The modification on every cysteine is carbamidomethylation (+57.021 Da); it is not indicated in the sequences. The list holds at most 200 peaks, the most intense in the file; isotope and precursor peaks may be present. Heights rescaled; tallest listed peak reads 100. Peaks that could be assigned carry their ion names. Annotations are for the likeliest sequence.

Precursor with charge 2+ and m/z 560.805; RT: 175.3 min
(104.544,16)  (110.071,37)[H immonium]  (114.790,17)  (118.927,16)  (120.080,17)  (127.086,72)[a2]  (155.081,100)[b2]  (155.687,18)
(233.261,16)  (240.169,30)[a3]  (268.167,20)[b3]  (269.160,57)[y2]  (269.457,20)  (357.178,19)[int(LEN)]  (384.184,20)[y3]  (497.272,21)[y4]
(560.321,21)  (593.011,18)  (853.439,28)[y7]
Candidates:
1. GPLENLLDHL | 99%
Elemental formula: C50H81N13O16; Share of listed intensity explained: 72%; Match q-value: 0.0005; Protein: Chlorophyll a-b binding protein, chloroplastic (LOC112296073, A0A2K1IZ77); Position in protein: 280-289; Neutral mass: 1119.595 Da; Stretches of unproven order: G1-P2, E4-L6, H9-L10

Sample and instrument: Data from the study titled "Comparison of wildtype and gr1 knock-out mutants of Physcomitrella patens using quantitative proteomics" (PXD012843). Sample species: Physcomitrium patens. Experimental condition: material: protonema; treatment: low light; mixed genotypes: wild type background (plastid roGFP2 sensor line) and gr1 knockout. Cleavage enzyme: trypsin. The mass spectrometer used was Q Exactive, with HCD as the fragmentation method.